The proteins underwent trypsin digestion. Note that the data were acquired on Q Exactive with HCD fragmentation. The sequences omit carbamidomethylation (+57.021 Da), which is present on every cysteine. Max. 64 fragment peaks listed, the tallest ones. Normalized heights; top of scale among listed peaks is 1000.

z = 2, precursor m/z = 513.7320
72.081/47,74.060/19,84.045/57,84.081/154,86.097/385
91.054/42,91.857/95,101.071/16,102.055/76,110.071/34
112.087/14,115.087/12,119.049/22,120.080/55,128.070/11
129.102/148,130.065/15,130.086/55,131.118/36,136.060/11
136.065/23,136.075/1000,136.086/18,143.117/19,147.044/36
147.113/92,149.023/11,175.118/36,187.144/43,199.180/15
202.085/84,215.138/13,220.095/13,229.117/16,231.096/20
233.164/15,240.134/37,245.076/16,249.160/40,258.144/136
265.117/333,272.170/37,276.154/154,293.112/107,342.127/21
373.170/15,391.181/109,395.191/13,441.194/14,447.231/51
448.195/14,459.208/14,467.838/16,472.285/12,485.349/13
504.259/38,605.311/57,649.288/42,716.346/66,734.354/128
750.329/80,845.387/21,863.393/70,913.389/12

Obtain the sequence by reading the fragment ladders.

A neutral mass of 1025.449 Da follows from the precursor at m/z 513.7320 with charge 2+.

For the y series, read from the C-terminus and start from water plus a proton (19.018):
y1 147.113: +128.095 = K
y2 276.154: +129.041 = E
y3 391.181: +115.027 = D
y4 504.259: +113.078 = L/I
y5 605.311: +101.052 = T
y6 734.354: +129.043 = E
y7 863.393: +129.039 = E
Last y ion to whole peptide (MH+): 163.06 = Y

YEETIDEK is the matched peptide, and its calculated mass is 1025.455 Da. The steps do not tell L from I, so the letters chosen there are not shown by the ladders.

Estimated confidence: secure
Assignments: 74.060 T immonium, 84.045 E-H2O immonium, 84.081 K-NH3 immonium, 86.097 L/I immonium, 102.055 E immonium, 129.102 y1-H2O, 130.086 y1-NH3, 136.075 Y immonium, 147.113 y1, 187.144 TI-CO internal, 215.138 TI internal, 229.117 ID internal, 231.096 ET internal, 245.076 DE internal, 258.144 y2-H2O, 265.117 a2, 276.154 y2, 293.112 b2, 373.170 y3-H2O, 391.181 y3, 459.208 ETID internal, 504.259 y4, 605.311 y5, 716.346 y6-H2O, 734.354 y6, 845.387 y7-H2O, 863.393 y7